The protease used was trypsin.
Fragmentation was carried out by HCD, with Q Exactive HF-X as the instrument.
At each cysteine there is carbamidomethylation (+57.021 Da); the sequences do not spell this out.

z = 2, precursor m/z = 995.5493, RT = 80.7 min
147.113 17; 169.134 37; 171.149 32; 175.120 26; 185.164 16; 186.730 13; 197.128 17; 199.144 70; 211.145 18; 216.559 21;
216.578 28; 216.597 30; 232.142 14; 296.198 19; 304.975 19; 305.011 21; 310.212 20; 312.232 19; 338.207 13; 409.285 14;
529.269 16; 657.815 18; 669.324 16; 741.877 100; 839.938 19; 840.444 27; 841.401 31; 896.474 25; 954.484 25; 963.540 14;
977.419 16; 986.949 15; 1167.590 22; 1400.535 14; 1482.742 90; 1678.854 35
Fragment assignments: y15++ (741.877), y15+ (1482.742), b2+ (199.144), internal PV-CO (169.134), y17+ (1678.854), a2+ (171.149), y9+ (841.401), y17++ iso1 (840.444), y18++ (896.474), y10+ (954.484), y12+ (1167.590), internal VLP (310.212), y17++ (839.938), b3+ (312.232), internal LP (211.145), y1+ (147.113), internal PV (197.128), b4+ (409.285)
Possible identities: {"VVLPVPAFNVINGGSHAGNK": 0.90}
PTMs: none
Calculated monoisotopic mass: 1989.0796 Da
Error: +2.2 ppm
Bond coverage: 8 of 19
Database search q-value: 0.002
Stretches of unproven order: P6-F8, N9-V10, N12-N19